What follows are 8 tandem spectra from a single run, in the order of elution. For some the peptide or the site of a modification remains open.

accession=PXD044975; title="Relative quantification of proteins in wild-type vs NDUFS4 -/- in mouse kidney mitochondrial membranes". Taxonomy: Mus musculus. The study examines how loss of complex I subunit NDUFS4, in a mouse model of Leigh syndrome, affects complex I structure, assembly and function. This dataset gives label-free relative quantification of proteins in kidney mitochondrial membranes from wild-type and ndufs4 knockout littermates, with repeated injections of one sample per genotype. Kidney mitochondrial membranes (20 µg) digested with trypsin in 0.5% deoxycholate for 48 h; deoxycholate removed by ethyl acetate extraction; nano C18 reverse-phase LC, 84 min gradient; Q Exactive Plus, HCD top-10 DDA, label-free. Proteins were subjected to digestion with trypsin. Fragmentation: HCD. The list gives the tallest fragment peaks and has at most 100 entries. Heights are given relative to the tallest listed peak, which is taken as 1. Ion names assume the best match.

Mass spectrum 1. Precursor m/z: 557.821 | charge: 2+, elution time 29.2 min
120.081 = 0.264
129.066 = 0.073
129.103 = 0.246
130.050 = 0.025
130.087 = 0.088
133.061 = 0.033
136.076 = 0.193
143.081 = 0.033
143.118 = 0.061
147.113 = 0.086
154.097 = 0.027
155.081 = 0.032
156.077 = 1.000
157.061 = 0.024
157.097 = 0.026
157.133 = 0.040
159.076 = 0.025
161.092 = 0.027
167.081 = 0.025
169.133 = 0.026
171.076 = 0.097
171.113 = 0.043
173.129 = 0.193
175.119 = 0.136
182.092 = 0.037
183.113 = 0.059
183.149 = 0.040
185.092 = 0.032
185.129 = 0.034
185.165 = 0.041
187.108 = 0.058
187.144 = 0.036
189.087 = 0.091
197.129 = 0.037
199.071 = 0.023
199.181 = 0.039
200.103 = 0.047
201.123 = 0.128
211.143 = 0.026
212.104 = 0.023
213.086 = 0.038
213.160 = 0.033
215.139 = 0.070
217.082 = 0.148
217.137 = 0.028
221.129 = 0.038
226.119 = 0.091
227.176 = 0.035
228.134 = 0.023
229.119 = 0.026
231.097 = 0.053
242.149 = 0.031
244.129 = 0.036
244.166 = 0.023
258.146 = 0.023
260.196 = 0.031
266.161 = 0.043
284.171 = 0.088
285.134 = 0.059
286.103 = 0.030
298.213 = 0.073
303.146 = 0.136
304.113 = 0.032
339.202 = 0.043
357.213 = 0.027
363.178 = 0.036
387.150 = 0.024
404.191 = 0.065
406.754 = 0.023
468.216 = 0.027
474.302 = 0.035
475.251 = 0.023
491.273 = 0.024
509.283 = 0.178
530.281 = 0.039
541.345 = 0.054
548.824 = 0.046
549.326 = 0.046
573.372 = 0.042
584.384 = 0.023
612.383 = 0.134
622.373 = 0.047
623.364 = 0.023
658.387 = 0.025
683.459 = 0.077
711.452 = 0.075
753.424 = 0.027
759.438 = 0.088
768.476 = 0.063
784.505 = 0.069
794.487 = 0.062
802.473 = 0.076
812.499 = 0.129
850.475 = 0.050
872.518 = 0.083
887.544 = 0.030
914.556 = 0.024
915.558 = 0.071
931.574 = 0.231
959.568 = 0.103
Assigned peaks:
y1 +H 156.077
y2 +F 303.146
y3 +T 404.191
b5 541.345
b6 +A 612.383
b7 +V 711.452
b8 +T 812.499
b8(2+) 406.754
b9 +F 959.568
y2-H2O 285.134
b8-H2O 794.487
a7 683.459
a8 784.505
a9 931.574
int ATLA 357.213
Imm-F 120.081
Shortlist:
#1 RVATLAVTFH - 0.98
Matched intensity: 36%; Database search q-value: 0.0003; Species: Mus musculus; Neutral mass: 1113.627 Da; Cleavage: one end was not made by the enzyme

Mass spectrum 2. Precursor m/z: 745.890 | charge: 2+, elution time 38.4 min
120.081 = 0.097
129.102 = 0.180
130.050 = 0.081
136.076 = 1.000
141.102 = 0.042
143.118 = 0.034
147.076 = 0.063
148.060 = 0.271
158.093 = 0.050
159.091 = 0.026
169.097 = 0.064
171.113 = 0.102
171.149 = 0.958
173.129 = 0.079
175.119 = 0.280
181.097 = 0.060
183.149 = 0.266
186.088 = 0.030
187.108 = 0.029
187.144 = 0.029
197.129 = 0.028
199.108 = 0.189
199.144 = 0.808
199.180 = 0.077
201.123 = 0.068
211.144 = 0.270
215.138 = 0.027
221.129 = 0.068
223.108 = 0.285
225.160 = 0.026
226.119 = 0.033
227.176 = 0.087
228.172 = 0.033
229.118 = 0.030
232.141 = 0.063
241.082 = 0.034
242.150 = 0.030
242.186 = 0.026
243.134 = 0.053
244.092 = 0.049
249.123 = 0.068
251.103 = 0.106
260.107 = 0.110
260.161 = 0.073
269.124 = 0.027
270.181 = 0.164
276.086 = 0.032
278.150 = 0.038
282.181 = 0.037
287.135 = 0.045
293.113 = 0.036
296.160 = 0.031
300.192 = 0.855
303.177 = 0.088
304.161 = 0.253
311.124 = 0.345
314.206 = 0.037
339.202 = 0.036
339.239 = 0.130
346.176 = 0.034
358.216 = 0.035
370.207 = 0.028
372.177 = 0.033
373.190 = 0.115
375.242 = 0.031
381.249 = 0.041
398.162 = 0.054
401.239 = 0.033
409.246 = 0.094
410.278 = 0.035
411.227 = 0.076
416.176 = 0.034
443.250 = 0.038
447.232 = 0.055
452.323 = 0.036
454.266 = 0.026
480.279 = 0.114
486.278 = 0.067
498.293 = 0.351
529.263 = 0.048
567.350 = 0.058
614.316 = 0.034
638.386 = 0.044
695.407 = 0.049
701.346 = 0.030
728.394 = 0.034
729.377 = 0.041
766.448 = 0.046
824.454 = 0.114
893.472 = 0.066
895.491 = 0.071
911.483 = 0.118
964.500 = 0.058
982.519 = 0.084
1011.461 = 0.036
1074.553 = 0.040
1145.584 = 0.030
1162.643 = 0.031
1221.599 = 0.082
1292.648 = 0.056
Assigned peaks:
y1 +E 148.060
y2 +Y 311.124
y8 1011.461
y10 +PL 1221.599
y11 +A 1292.648
b2 +VV 199.144
b3 +A 270.181
y1-H2O 130.050
y2-H2O 293.113
b11-H2O 1162.643
a2 171.149
a3 242.186
int APL 282.181
int PLK 339.239
int VAPL 381.249
int APLK 410.278
int PLKL 452.323
int PLKLD 567.350
int PLKLDQ 695.407
Imm-Y 136.076
Shortlist:
#1 VVAPLKLDQESYE - 0.99
Matched intensity: 39%; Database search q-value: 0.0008; Species: Mus musculus; Neutral mass: 1489.765 Da; Cleavage: one end was not made by the enzyme

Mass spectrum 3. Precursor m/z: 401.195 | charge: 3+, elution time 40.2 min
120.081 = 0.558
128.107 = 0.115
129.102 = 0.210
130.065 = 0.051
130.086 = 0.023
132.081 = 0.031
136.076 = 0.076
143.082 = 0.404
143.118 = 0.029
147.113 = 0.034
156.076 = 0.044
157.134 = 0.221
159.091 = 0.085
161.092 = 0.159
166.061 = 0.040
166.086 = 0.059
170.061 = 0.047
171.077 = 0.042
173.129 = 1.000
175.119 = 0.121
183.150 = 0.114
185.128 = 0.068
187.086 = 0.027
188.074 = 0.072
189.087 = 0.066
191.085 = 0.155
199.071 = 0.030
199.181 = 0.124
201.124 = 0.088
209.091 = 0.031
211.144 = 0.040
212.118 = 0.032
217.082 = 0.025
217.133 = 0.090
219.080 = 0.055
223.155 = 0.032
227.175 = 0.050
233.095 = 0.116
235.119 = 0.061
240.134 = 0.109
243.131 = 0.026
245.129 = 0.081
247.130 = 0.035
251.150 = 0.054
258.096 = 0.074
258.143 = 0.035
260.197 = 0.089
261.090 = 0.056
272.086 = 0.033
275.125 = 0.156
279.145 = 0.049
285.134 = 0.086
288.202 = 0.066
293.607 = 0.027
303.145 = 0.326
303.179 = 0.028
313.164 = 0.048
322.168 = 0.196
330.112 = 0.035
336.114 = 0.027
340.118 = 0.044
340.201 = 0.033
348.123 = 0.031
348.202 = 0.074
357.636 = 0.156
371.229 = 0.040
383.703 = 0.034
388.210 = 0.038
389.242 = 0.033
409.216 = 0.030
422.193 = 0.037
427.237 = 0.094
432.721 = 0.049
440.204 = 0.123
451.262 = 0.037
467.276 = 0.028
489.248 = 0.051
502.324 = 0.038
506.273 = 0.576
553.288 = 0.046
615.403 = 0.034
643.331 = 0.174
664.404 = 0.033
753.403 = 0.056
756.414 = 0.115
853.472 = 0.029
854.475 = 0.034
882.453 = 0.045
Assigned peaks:
y1 +F 166.086
y2 +H 303.145
y3 +H 440.204
y4 +I 553.288
y6 +SL 753.403
y7 +E 882.453
b2 +TS 189.087
y2-H2O 285.134
y3-H2O 422.193
y7-H2O(2+) 432.721
b2-H2O 171.077
a2 161.092
Imm-F 120.081
Shortlist:
#1 TSMESLIHHF - 0.95
Matched intensity: 20%; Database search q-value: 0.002; Species: Mus musculus; Neutral mass: 1200.563 Da; Cleavage: one end was not made by the enzyme

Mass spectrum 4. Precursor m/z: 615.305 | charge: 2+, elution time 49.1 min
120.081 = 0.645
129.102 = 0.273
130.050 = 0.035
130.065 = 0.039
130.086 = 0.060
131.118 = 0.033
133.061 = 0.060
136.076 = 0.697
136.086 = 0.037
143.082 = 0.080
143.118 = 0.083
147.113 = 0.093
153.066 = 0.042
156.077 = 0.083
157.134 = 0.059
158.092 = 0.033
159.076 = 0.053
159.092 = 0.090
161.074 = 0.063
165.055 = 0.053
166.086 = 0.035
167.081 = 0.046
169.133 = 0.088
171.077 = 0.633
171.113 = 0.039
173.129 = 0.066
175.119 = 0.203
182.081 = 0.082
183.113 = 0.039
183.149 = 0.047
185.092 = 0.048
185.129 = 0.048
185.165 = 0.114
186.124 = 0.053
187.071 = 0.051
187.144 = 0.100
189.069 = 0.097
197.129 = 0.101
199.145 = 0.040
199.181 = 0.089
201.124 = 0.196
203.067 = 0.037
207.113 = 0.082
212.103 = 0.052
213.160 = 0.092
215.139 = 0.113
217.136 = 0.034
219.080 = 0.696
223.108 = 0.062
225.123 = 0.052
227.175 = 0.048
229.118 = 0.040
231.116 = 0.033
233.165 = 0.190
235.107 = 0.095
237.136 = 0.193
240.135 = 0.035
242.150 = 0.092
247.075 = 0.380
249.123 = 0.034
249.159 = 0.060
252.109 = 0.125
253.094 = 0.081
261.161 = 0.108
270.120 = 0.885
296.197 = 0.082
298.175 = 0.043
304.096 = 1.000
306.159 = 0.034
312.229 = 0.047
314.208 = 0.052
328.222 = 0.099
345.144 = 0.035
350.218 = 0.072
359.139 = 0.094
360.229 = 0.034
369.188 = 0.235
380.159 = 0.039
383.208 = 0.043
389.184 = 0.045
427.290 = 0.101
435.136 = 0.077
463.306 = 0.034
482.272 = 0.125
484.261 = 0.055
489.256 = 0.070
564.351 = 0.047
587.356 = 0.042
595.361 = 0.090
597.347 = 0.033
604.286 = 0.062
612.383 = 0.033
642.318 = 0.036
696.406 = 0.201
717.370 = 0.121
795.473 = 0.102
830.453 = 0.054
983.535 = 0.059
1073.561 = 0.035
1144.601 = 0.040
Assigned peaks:
y1 +N 133.061
y2 +H 270.120
y3 +V 369.188
y4 +L 482.272
y5 +I 595.361
y6 +T 696.406
y7 +V 795.473
y9 +GM 983.535
b2 +DM 247.075
b3 +G 304.096
b4 +M 435.136
y2-H2O 252.109
y2-NH3 253.094
a2 219.080
int VTI-H2O 296.197
int VTI 314.208
int TIL 328.222
int LVH 350.218
int GMVT 389.184
int VTIL 427.290
int ILVH 463.306
Shortlist:
#1 DMGMVTILVHN - 0.99
Matched intensity: 39%; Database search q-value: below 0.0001; Species: Mus musculus; Neutral mass: 1228.595 Da; Cleavage: one end was not made by the enzyme

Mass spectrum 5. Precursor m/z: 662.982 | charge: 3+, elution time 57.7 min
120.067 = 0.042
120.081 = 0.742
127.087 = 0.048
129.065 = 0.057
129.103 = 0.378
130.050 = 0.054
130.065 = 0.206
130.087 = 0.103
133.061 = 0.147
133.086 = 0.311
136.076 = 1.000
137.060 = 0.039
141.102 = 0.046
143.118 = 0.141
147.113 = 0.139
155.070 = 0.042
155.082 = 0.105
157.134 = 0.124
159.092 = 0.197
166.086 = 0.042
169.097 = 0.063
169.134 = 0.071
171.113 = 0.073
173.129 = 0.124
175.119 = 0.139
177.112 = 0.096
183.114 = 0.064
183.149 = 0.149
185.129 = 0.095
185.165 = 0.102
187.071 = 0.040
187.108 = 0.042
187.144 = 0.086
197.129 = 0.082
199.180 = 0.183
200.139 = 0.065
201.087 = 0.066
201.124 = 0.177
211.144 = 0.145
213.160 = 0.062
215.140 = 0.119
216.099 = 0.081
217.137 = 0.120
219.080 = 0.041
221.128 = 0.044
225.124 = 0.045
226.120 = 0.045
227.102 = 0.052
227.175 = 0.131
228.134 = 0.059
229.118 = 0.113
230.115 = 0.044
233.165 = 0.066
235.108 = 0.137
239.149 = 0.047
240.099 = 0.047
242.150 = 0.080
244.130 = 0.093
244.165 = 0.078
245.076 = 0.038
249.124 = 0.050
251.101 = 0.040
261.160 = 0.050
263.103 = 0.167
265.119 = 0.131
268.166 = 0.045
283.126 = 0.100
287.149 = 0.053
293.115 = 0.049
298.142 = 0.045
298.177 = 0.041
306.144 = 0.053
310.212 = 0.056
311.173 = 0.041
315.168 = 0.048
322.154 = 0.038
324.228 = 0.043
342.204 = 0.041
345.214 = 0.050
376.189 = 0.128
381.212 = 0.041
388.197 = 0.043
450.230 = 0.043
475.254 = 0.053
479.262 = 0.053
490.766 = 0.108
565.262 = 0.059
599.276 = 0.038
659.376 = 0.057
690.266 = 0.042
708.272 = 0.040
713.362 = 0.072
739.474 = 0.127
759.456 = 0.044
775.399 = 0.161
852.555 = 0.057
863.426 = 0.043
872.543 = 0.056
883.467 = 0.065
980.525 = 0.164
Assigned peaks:
y1 +K 147.113
y3(2+) +FA 183.114
y4 +N 479.262
y6 +SF 713.362
y8 +GL 883.467
y9 +P 980.525
y9(2+) 490.766
b2 +SM 219.080
b7 708.272
y1-H2O 129.103
y1-NH3 130.087
y2-H2O 200.139
y2-NH3 201.124
b7-H2O 690.266
Imm-F 120.081
Shortlist:
#1 SMM[Oxidation]N[Deamidated]GGLAEVPGLSFNFAK - 0.60
Neutral mass: 1985.924 Da

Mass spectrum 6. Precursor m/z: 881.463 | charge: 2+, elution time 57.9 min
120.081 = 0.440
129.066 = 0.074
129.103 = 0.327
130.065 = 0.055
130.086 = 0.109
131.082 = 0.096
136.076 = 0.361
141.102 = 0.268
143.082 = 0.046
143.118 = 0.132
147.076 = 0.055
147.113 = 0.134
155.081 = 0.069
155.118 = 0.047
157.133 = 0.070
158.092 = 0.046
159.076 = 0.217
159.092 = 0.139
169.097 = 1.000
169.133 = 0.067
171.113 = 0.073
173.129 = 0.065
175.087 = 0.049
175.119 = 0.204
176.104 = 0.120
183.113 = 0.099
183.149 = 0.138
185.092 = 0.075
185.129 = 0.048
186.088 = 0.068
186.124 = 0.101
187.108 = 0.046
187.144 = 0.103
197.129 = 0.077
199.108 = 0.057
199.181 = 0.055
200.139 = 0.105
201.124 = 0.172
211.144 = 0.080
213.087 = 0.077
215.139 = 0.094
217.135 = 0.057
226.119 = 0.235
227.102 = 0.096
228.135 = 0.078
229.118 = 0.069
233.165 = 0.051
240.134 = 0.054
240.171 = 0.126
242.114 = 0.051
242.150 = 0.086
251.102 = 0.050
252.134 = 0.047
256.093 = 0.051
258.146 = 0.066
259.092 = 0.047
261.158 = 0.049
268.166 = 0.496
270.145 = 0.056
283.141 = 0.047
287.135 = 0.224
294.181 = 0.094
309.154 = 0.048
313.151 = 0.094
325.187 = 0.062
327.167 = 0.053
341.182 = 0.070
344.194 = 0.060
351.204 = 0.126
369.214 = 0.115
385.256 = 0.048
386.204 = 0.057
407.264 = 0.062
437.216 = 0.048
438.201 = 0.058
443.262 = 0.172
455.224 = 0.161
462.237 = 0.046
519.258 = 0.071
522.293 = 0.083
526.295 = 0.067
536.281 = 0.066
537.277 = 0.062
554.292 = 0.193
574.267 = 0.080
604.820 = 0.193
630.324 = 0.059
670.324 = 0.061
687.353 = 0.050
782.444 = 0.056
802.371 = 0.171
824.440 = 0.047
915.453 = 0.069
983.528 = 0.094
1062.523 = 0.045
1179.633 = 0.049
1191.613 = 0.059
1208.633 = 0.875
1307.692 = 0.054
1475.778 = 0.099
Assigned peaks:
y1 +K 147.113
y2 +F 294.181
y3 +L 407.264
y4 +D 522.293
y6 +FL 782.444
y8 +SN 983.528
y10 +PQ 1208.633
y10(2+) 604.820
y11 +V 1307.692
y13 +PA 1475.778
b2 +TG 159.076
b3 +Q 287.135
b5 +PA 455.224
b6 +V 554.292
y1-H2O 129.103
y1-NH3 130.086
y10-NH3 1191.613
b5-H2O 437.216
b5-NH3 438.201
b6-H2O 536.281
a2 131.082
a6 526.295
int PAV 268.166
int GQP 283.141
int PQS 313.151
int VPQ 325.187
int SNFL 462.237
Imm-F 120.081
Shortlist:
#1 TGQPAVPQSNFLDLFK - 0.99
Matched intensity: 39%; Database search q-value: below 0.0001; Species: Mus musculus; Neutral mass: 1760.911 Da; Cleavage: one end was not made by the enzyme

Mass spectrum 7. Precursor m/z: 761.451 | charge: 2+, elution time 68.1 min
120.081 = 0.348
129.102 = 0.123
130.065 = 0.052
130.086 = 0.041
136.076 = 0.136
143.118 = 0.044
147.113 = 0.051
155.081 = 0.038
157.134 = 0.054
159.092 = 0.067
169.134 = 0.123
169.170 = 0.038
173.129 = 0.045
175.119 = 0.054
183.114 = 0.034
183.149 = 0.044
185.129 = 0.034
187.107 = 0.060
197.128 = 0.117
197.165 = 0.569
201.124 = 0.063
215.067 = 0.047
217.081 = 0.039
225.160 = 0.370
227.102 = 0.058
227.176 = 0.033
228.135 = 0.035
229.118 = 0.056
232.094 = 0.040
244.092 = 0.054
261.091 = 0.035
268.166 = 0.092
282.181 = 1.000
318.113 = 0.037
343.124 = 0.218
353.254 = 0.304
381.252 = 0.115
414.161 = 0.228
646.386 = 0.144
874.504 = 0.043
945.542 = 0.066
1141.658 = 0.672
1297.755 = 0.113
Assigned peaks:
y1 +R 175.119
y6 646.386
y8 +LD 874.504
y9 +A 945.542
y11 +PV 1141.658
y13 +GV 1297.755
b2 +[Delta:H(2)C(2)]-VV 225.160
b3 +G 282.181
b4 +V 381.252
a2 197.165
a4 353.254
int AL-CO 157.134
int VP-CO 169.134
int AL 185.129
int VP 197.128
int LD-CO 201.124
int LI 227.176
int LD 229.118
int PVA 268.166
Shortlist:
#1 [Delta:H(2)C(2)]-VVGVPVALDLITSGR - 0.85
Matched intensity: 68%; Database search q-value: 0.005; Species: Mus musculus; Neutral mass: 1520.887 Da

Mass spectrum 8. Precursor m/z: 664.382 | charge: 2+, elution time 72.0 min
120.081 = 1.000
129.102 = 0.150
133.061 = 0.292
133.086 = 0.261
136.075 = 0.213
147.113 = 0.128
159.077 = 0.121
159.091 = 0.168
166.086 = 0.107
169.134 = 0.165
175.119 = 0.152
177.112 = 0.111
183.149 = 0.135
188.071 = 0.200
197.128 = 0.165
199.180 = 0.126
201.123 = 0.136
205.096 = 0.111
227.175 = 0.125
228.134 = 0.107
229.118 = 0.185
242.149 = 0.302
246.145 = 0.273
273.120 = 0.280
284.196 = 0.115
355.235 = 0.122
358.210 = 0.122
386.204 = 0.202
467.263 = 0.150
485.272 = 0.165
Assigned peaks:
y1 +N 133.061
y2 +L 246.145
b2 +SA 159.077
b3 +N 273.120
b4 +L 386.204
b5 +V 485.272
y2-H2O 228.134
y2-NH3 229.118
b5-H2O 467.263
a4 358.210
int VAA 242.149
int LVA 284.196
int LVAA 355.235
Shortlist:
#1 SANLVAATLGAILN - 0.90
Matched intensity: 41%; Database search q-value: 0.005; Species: Mus musculus; Neutral mass: 1326.749 Da; Cleavage: one end was not made by the enzyme